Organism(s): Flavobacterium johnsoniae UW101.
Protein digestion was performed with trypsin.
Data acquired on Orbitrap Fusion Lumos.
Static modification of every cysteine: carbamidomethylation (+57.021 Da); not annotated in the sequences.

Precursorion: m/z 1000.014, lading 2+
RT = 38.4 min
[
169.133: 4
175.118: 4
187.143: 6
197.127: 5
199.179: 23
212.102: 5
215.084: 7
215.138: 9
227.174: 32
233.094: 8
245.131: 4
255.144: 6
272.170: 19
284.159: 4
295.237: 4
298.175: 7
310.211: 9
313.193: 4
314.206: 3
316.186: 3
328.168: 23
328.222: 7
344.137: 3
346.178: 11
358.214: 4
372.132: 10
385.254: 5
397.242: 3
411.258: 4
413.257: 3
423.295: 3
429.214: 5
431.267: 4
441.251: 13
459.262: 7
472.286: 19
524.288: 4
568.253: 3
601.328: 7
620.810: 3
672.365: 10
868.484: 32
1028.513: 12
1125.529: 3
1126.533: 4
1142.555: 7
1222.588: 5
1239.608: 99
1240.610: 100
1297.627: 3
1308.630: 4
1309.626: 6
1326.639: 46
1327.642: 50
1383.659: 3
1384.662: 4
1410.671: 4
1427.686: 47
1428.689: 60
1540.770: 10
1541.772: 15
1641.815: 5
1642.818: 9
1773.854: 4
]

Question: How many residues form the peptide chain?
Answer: Peptide length = 18 residues.

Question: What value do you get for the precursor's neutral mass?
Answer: The calculation (m/z − 1.00728) × 2 returns 1998.013 Da.

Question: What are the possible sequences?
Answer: {"ILMTLTSPNCPVAESLPR": "confident"}

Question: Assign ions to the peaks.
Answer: 175.118 -> y1 +R, 272.170 -> y2 +P, 385.254 -> y3 +L, 472.286 -> y4 +S, 601.328 -> y5 +E, 672.365 -> y6 +A, 868.484 -> y8 +PV, 1028.513 -> y9 +C, 1142.555 -> y10 +N, 1239.608 -> y11 +P, 1326.639 -> y12 +S, 1427.686 -> y13 +T, 1540.770 -> y14 +L, 1641.815 -> y15 +T, 227.174 -> b2 +IL, 358.214 -> b3 +M, 459.262 -> b4 +T, 255.144 -> y2-NH3, 1125.529 -> y10-NH3, 1222.588 -> y11-NH3, 1308.630 -> y12-H2O, 1410.671 -> y13-NH3, 441.251 -> b4-H2O, 199.179 -> a2, 431.267 -> a4, 169.133 -> internal-PV-CO, 187.143 -> internal-TL-CO, 197.127 -> internal-PV, 212.102 -> internal-PN, 215.084 -> internal-MT-H2O, 215.138 -> internal-TL, 233.094 -> internal-MT, 245.131 -> internal-LM, 298.175 -> internal-SLP, 316.186 -> internal-TLT, 328.168 -> internal-LMT-H2O, 346.178 -> internal-LMT, 372.132 -> internal-PNC, 568.253 -> internal-PNCPV, 1126.533 -> y10-NH3 iso1, 1240.610 -> y11 iso1, 1309.626 -> y12-H2O iso1, 1327.642 -> y12 iso1, 1428.689 -> y13 iso1, 1541.772 -> y14 iso1, 1642.818 -> y15 iso1

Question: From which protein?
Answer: MIP18 family-like domain-containing protein (Fjoh_1175, A5FKR6), residues 49 to 66.